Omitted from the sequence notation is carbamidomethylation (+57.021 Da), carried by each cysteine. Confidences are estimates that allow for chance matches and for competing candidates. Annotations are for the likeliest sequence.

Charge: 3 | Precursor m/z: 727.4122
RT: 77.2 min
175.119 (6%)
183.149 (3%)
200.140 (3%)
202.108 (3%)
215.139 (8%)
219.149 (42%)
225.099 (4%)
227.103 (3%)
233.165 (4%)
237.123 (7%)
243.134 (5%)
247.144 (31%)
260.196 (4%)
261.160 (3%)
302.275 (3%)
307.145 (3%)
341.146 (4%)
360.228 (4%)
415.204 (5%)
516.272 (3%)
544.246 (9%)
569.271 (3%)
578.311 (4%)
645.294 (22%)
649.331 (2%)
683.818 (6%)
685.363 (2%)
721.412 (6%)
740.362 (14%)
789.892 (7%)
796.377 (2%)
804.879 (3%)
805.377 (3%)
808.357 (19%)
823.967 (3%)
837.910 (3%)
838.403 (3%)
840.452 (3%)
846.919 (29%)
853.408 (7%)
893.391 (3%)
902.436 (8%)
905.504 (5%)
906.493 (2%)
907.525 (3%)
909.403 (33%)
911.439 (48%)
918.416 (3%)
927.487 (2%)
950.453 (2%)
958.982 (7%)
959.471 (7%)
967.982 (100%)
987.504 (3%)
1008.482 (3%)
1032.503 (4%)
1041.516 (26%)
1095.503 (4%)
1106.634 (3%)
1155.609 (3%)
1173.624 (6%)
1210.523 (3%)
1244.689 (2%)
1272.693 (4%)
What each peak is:
- y2, 260.196
- y7, 907.525
- y9, 1106.634
- y14 2+, 823.967
- y15 2+, 905.504
- b2, 243.134
- b4-H2O, 516.272
- a2, 215.139
- p-H2O 3+, 721.412
Shortlist: {"EIKYVNIDVAKEYELLLK": 0.90}
Molecular formula: C102H166N22O30 | Explained intensity: 7% | Backbone bonds with an ion: 6 of 17 | Source protein: UDP-sulfoquinovose synthase, plastid (Esi_0076_0039, D8LSQ1) | Protein positions: 157-174 | Organism: Ectocarpus siliculosus | Precursor neutral mass: 2179.215 Da | Order not shown by the fragments: E1-I2, V5-V9, A10-K11, E12-L16, L17-K18

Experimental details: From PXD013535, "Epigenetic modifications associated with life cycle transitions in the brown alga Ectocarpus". The sample was prepared from Ectocarpus siliculosus. Experimental condition: strain: Ec32; material: histones from isolated nuclei; extract: acid-extracted histones, SDS-PAGE gel band, protease digest. Enzymatic digestion was performed using trypsin. Recorded with HCD fragmentation (instrument: Q Exactive HF-X).